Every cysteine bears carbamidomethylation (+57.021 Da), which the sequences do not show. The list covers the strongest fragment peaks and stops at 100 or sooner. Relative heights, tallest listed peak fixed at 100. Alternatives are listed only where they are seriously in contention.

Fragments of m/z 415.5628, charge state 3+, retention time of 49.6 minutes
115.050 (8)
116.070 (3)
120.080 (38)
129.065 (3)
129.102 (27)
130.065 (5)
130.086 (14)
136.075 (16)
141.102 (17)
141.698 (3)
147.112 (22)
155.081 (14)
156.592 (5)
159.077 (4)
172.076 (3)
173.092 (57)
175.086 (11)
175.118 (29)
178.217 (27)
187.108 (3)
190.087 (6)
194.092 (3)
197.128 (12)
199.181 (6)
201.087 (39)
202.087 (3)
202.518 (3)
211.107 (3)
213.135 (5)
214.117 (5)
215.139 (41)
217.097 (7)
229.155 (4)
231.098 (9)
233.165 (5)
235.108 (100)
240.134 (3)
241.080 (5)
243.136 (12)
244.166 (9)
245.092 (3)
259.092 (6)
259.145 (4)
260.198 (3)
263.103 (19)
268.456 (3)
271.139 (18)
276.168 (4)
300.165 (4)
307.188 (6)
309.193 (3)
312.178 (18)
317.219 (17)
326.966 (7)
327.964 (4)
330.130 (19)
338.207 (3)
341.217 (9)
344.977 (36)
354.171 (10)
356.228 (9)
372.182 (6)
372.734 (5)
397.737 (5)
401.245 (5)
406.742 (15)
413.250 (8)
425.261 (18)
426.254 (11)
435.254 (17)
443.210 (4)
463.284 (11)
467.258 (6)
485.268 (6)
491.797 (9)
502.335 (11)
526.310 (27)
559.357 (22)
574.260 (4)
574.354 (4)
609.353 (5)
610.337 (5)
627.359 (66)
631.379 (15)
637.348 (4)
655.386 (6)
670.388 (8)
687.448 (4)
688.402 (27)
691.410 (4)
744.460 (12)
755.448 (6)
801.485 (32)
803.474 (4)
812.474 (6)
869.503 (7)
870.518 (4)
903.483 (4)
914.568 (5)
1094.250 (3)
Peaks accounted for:
y(1)	175.118
y(2)	312.178
y(2)(2+)	156.592
y(3)	425.261
y(3)(2+)	213.135
y(4)	526.310
y(5)	627.359
y(6)	869.503
y(6)(2+)	435.254
y(7)(2+)	491.797
b(2)	263.103
b(7)(2+)	467.258
y(5)-H2O	609.353
y(5)-NH3	610.337
y(6)-H2O(2+)	426.254
b(2)-H2O	245.092
a(2)	235.108
immonium F	120.080
ID: DFLK[+114.0429]TTLHR
Confidence in the match: confident, 99%
Runners-up: n/a
Mods: a diglycine remnant of ubiquitin on K4
Calculated monoisotopic mass: 1243.6673 Da
Matched intensity: 32%
Backbone bonds with an ion: 7 of 8
Species: Homo sapiens
Precursor neutral mass: 1243.667 Da
Order not fixed by the main ion series: D1-F2

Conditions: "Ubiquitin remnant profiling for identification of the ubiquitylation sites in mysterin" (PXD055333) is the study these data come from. Source organism: Homo sapiens. The sample: strain: HEK293T; material: cells; genotype: mysterin wild type overexpression; extract: K-ε-GG ubiquitin remnant peptide enrichment. Protein digestion was performed with trypsin. Recorded with HCD fragmentation (instrument: Orbitrap Fusion Lumos).